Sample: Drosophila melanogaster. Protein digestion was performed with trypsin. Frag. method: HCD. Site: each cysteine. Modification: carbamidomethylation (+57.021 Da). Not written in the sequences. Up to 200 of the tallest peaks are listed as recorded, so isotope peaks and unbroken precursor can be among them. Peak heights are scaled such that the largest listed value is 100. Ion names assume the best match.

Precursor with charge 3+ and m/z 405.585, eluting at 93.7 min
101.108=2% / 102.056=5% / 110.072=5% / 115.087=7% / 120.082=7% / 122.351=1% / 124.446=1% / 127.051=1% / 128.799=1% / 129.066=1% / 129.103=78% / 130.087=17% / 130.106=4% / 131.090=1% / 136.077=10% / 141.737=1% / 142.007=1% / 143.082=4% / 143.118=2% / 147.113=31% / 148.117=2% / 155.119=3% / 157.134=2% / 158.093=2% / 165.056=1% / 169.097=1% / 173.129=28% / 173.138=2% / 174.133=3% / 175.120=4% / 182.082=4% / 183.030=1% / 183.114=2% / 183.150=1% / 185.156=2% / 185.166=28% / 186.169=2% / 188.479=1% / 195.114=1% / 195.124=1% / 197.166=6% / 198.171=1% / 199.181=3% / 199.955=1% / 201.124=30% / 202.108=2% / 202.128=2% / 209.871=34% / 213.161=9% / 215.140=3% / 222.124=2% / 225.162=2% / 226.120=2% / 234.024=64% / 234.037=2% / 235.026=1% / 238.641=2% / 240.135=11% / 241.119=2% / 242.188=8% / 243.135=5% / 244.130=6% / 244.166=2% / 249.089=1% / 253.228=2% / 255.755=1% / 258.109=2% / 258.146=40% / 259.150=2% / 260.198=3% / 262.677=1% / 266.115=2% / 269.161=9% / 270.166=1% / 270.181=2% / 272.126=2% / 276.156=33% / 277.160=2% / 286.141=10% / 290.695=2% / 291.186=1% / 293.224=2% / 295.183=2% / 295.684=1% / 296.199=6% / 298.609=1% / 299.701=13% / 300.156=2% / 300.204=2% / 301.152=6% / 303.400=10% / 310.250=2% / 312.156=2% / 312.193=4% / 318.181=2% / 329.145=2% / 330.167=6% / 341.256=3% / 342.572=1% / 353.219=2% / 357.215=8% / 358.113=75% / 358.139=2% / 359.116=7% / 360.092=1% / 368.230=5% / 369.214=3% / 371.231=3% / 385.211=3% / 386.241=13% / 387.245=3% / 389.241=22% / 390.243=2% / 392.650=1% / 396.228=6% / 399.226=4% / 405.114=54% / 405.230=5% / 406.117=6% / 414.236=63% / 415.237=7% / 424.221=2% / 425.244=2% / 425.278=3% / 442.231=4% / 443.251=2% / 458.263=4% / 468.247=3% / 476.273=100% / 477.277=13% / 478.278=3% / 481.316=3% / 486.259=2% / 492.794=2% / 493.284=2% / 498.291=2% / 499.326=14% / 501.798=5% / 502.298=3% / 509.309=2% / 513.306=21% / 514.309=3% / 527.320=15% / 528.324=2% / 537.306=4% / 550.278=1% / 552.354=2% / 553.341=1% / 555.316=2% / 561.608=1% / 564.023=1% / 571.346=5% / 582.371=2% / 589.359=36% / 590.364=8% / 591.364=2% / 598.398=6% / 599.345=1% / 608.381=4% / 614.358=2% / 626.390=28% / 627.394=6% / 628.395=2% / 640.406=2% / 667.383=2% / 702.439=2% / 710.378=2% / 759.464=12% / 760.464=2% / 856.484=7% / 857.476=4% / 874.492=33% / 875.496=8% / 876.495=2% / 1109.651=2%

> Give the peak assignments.
147.113 → y1
276.156 → y2
389.241 → y3
195.124 → y3 2+
476.273 → y4
238.641 → y4 2+
589.359 → y5
295.183 → y5 2+
702.439 → y6
759.464 → y7
874.492 → y8
501.798 → y9 2+
213.161 → b2
341.256 → b3
513.306 → b5
626.390 → b6
129.103 → y1-H2O
130.087 → y1-NH3
258.146 → y2-H2O
371.231 → y3-H2O
458.263 → y4-H2O
571.346 → y5-H2O
856.484 → y8-H2O
492.794 → y9-H2O 2+
493.284 → y9-NH3 2+
608.381 → b6-H2O
185.166 → a2
598.398 → a6
286.141 → N(+0.98)GL internal
301.152 → KN(+0.98)G internal
312.156 → SLE-H2O internal
330.167 → SLE internal
357.215 → LKN(+0.98) internal
399.226 → N(+0.98)GLL internal
414.236 → LKN(+0.98)G internal
443.251 → LSLE internal
101.108 → immonium K
102.056 → immonium E
130.106 → y1-H2O M+1
131.090 → y1-NH3 M+1
148.117 → y1 M+1
186.169 → a2 M+1
259.150 → y2-H2O M+1
277.160 → y2 M+1
390.243 → y3 M+1
415.237 → LKN(+0.98)G internal M+1
477.277 → y4 M+1
478.278 → y4 M+2
502.298 → y9 2+ M+1
514.309 → b5 M+1
590.364 → y5 M+1
591.364 → y5 M+2
627.394 → b6 M+1
628.395 → b6 M+2
760.464 → y7 M+1
875.496 → y8 M+1
876.495 → y8 M+2

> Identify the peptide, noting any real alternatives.
VLKN(+0.98)GLLSLEK
Estimated probability: 99%